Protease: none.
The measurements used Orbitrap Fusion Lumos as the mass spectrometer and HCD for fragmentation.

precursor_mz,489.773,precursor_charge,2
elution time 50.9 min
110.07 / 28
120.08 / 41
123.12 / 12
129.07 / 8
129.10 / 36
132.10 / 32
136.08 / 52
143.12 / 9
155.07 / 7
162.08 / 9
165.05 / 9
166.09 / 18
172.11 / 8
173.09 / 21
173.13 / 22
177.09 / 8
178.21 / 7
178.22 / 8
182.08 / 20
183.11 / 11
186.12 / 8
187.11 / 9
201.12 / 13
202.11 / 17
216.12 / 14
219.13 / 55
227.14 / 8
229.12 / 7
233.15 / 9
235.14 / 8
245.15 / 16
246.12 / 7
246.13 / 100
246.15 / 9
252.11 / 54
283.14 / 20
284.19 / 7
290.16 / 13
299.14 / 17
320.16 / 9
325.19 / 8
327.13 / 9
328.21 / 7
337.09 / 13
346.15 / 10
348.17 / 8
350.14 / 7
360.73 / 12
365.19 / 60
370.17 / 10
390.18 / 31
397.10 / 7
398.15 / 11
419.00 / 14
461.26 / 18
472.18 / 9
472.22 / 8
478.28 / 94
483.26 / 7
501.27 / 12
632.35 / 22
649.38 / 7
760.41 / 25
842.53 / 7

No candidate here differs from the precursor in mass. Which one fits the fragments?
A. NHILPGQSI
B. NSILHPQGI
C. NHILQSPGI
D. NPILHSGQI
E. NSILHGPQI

The answer is NHILPGQSI, option A.

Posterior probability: 0.99
Ions assigned: [(110.07, "imm(H)"), (132.10, "y1"), (201.12, "y2-H2O"), (219.13, "y2"), (252.11, "b2"), (283.14, "internal-PGQ"), (348.17, "b3-NH3"), (365.19, "b3"), (370.17, "internal-PGQS"), (478.28, "b4"), (483.26, "y5-H2O"), (501.27, "y5"), (632.35, "b6"), (760.41, "b7")]